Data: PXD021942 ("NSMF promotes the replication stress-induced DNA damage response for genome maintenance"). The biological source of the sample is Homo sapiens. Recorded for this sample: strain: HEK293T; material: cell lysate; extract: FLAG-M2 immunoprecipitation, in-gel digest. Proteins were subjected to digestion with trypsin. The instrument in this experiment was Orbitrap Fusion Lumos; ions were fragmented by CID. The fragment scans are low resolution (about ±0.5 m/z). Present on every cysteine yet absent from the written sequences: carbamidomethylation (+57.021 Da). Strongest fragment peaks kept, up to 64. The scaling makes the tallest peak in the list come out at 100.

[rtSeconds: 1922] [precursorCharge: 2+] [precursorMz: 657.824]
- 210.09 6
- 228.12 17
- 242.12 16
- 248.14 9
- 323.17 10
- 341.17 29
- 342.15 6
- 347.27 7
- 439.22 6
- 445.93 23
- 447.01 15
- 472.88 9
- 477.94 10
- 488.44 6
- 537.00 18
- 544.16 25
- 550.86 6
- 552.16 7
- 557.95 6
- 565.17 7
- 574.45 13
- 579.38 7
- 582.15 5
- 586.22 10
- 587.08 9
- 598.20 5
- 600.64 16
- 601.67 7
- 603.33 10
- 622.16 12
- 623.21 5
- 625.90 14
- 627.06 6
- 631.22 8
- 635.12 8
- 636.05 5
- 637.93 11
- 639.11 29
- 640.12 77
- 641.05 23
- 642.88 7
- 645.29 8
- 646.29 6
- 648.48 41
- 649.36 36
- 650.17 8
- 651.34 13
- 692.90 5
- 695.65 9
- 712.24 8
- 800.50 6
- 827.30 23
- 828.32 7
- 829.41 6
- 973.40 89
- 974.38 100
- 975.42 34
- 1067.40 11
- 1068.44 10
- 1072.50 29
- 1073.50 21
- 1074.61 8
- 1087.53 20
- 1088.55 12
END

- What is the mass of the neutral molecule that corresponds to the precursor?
  1313.633 Da, where the mass equals 2 times (m/z − 1.00728).

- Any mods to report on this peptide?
  Yes. What should be reported: oxidation on M6 and oxidation on M7.

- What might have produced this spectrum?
  LNIFDM[Oxidation]M[Oxidation]AVTK (99%)

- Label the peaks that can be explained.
  * 210.09 = b2-H2O
* 228.12 = b2
* 248.14 = y2
* 323.17 = b3-H2O
* 341.17 = b3
* 347.27 = y3
* 544.16 = y9^2
* 565.17 = y5
* 586.22 = b5-NH3
* 603.33 = b5
* 648.48 = precursor-H2O^2
* 712.24 = y6
* 827.30 = y7
* 828.32 = y7 13C
* 974.38 = y8
* 975.42 = y8 13C
* 1067.40 = b9
* 1068.44 = b9 13C
* 1087.53 = y9
* 1088.55 = y9 13C

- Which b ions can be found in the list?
  b2, b3, b5 and b9.